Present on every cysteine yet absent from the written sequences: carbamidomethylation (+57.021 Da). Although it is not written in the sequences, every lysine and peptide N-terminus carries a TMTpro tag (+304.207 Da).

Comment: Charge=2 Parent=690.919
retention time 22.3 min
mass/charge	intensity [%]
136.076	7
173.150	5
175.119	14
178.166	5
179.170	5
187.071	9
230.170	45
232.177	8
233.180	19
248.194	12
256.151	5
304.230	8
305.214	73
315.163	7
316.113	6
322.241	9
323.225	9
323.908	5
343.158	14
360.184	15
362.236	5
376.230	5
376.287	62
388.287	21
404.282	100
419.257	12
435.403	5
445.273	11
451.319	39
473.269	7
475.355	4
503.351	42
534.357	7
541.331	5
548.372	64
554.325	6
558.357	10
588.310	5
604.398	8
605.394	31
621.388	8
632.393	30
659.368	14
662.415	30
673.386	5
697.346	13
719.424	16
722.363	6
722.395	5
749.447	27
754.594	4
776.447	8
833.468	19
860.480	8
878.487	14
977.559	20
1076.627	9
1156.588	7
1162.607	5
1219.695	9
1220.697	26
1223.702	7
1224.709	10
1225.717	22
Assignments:
y1	451.319
y2	548.372
y3	605.394
y4	662.415
y5	749.447
y6	878.487
y7	977.559
b1	404.282
b2	503.351
b3	632.393
b4	719.424
b5	776.447
b6	833.468
y6-H2O	860.480
a1	376.287
a2	475.355
a3	604.398
intact tag	305.214
Proposed sequence: VVESGGPK
Probability correct: 0.99
Formula: C49[13C]14H107N11[15N]4O18; Calculated mass: 1379.8270 Da; Share of listed intensity explained: 57%; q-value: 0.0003; Precursor neutral mass: 1379.823 Da; Order not shown by the fragments: none

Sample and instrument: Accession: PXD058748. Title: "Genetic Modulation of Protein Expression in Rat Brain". organism=Rattus norvegicus. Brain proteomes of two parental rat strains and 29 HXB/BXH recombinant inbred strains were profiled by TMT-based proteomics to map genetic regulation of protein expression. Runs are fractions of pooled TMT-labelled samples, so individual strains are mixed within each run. Sample conditions: material: whole brain. The enzyme used for digestion was trypsin. Precursors were fragmented using HCD; instrument: Orbitrap Fusion.